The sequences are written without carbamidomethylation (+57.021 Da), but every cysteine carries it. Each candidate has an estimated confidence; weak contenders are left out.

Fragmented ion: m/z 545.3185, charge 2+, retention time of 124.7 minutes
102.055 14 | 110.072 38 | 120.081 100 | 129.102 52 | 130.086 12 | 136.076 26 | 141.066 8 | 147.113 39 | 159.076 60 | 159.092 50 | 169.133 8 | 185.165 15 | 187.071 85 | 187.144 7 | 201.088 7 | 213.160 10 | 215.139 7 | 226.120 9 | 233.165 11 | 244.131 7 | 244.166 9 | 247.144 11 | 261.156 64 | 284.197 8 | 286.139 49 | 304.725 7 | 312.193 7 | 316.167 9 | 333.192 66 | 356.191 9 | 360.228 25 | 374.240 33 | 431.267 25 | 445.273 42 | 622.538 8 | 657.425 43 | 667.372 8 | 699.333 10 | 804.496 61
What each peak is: y1 +K = 147.113, y2 +N = 261.156, y3 +L = 374.240, y4 +A = 445.273, y6 +IV = 657.425, y7 +F = 804.496, b2 +DA = 187.071, b3 +V = 286.139, y1-H2O = 129.102, y1-NH3 = 130.086, y2-NH3 = 244.131, a2 = 159.076, int(IV-CO) = 185.165, int(IV) = 213.160, int(VF) = 247.144, int(IVA) = 284.197, int(VFI) = 360.228, int(AVFI) = 431.267, immonium F = 120.081
Likeliest peptide: DAVFIVALNK [0.99]
Mods: none
Precursor error: -0.5 ppm
Bonds covered: 7 of 9
Observed mass: 1088.622 Da
Residues the ladder does not order: D1-A2, I5-V6

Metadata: The protease used was trypsin. The spectra were recorded on Q Exactive.